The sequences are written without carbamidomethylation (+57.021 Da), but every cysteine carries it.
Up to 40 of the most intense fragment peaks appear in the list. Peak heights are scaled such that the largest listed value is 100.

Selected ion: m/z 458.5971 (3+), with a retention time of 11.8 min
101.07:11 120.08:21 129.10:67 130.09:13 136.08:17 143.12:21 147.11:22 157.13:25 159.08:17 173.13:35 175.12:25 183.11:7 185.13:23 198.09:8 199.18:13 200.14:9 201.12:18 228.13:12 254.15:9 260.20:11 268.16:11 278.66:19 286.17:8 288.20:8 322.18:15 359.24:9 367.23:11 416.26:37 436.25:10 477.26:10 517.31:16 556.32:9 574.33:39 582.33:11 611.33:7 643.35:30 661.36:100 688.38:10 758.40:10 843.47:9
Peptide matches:
#1 IATVQSISGTGALR, 0.99
Theoretical neutral mass: 1372.7674 Da | Bond coverage: 9 of 13 | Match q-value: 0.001
Matched peaks:
y(1): 175.12
y(2): 288.20
y(3): 359.24
y(4): 416.26
y(5): 517.31
y(6): 574.33
y(7): 661.36
b(2): 185.13
b(3): 286.17
y(6)-H2O: 556.32
y(6)-H2O++: 278.66
y(7)-H2O: 643.35
y(7)-H2O++: 322.18
y(9)-H2O: 843.47
b(3)-H2O: 268.16
b(4)-H2O: 367.23
b(6)-H2O: 582.33
a(2): 157.13
int GT: 159.08
int TV-CO: 173.13
int TV-H2O: 183.11
int VQ-CO: 200.14
int TV: 201.12
int VQ: 228.13
Imm-Q: 101.07

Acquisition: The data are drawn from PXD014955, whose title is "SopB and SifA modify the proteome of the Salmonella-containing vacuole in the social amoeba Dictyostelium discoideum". The study covers Dictyostelium discoideum and Salmonella enterica subsp. enterica serovar Typhimurium str. 14028S. Vacuole-enriched fractions run on NuPAGE 4-12% gel, each lane cut into 10 slices, reduced, alkylated, in-gel trypsin digestion, C18 desalting; nano-LC (EASY-nLC 1000, 15 cm C18, 30 min gradient) on Q Exactive Plus, DDA top-10 HCD. For digestion, trypsin was used. Frag. method: HCD.